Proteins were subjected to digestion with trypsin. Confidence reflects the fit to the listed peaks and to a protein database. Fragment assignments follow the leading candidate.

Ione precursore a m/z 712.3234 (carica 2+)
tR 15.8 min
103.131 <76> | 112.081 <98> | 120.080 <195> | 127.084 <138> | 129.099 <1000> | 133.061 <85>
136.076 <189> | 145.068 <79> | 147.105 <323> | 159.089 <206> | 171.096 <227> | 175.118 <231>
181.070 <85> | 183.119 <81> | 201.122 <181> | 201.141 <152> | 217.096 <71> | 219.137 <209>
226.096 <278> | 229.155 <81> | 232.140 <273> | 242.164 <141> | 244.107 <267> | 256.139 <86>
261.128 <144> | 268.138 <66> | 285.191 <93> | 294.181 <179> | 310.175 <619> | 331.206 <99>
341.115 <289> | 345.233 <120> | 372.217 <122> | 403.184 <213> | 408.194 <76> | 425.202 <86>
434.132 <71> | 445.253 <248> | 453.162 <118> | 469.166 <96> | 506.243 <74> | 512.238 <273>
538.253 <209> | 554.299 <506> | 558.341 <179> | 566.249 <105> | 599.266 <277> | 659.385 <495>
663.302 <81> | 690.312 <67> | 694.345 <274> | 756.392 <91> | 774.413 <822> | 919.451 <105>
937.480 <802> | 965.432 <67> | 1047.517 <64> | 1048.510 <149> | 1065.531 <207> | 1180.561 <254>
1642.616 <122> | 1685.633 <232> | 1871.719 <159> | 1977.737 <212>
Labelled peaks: [(774.413, "y7"), (937.480, "y8"), (659.385, "y6"), (341.115, "b3-H2O"), (232.140, "y2"), (1180.561, "y10"), (445.253, "y4"), (175.118, "y1"), (1065.531, "y9"), (136.076, "Y immonium"), (558.341, "y5"), (1048.510, "y9-NH3"), (919.451, "y8-H2O"), (331.206, "y3"), (469.166, "b4-H2O"), (756.392, "y7-H2O"), (1047.517, "y9-H2O")]
Proposed peptides:
* ENDQYDTLNVGR (secure, 99%)
Chemical formula: C58H90N18O24; Calculated mass: 1422.6375 Da; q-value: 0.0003; Observed mass: 1422.632 Da